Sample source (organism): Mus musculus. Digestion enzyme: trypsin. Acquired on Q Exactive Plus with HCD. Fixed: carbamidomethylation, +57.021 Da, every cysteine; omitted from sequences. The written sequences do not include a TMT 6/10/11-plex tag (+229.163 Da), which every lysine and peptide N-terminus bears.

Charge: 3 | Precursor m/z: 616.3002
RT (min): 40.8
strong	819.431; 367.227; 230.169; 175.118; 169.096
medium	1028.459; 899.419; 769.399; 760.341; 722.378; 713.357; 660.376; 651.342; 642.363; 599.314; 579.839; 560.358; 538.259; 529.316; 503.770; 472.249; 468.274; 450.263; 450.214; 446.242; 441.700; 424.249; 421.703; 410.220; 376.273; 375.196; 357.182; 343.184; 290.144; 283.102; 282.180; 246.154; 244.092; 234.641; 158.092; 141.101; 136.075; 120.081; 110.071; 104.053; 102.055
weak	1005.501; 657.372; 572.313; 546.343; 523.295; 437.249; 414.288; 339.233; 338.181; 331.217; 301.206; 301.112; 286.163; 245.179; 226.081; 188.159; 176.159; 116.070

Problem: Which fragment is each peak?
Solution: 175.118 y1; 375.196 y3; 538.259 y4; 651.342 y5; 722.378 y6; 819.431 y7; 410.220 y7(2+); 1005.501 y9; 367.227 b1; 468.274 b2; 234.641 b2(2+); 599.314 b3; 713.357 b4; 357.182 b4(2+); 421.703 b5(2+); 899.419 b6; 450.214 b6(2+); 1028.459 b7; 158.092 y1-NH3; 450.263 b2-H2O; 441.700 b6-NH3(2+); 339.233 a1; 141.101 internal PA-CO; 169.096 internal PA; 226.081 internal NE-H2O; 244.092 internal NE; 282.180 internal PAI; 283.102 internal NEG-H2O; 301.112 internal NEG; 102.055 Imm-E; 104.053 Imm-M; 110.071 Imm-H; 136.075 Imm-Y; 230.169 whole tag

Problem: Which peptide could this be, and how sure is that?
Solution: HTMNEGEPAIYAER (confidence 0.99)

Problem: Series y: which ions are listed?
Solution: y1, y3, y4, y5, y6, y7 and y9.

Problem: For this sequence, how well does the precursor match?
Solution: The calculated m/z equals 616.3034; accordingly, the error equals -5.1 ppm.

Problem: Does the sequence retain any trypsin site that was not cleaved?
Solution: Zero missed sites.

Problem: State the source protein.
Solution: Testin (Tes, Q921W7), residues 239 to 252.